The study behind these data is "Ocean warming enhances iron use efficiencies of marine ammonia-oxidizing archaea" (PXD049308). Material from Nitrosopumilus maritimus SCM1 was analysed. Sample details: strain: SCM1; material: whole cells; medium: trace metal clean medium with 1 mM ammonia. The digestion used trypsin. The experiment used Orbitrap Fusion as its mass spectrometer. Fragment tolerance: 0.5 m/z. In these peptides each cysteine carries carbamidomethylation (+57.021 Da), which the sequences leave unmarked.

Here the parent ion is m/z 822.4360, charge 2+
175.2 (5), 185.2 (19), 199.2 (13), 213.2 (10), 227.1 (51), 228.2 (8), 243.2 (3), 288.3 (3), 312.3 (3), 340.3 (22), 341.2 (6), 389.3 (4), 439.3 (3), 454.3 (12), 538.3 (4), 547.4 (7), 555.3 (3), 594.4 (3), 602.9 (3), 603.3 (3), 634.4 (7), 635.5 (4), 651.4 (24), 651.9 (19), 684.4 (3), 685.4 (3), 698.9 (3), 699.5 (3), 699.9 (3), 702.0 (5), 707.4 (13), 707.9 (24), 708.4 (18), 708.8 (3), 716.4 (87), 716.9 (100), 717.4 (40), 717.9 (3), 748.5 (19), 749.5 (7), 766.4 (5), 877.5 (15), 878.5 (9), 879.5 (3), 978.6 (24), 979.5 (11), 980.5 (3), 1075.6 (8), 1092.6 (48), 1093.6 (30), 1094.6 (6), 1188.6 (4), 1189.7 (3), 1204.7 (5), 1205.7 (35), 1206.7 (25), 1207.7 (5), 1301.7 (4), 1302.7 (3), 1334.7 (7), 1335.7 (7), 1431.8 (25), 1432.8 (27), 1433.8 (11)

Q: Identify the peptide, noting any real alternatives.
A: IVPEINTENSGTTIR
Probability: 0.99
Runners-up: n/a

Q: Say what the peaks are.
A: 175.2 is y1 +R | 288.3 is y2 +I | 389.3 is y3 +T | 547.4 is y5 +GT | 634.4 is y6 +S | 748.5 is y7 +N | 877.5 is y8 +E | 978.6 is y9 +T | 1092.6 is y10 +N | 1205.7 is y11 +I | 603.3 is y11++ | 1334.7 is y12 +E | 1431.8 is y13 +P | 716.4 is y13++ | 213.2 is b2 +IV | 439.3 is b4 +PE | 1075.6 is y10-NH3 | 1188.6 is y11-NH3 | 594.4 is y11-H2O++ | 707.4 is y13-H2O++ | 185.2 is a2 | 635.5 is y6 isotope | 979.5 is y9 isotope | 1093.6 is y10 isotope | 1189.7 is y11-NH3 isotope | 1206.7 is y11 isotope | 1335.7 is y12 isotope | 1432.8 is y13 isotope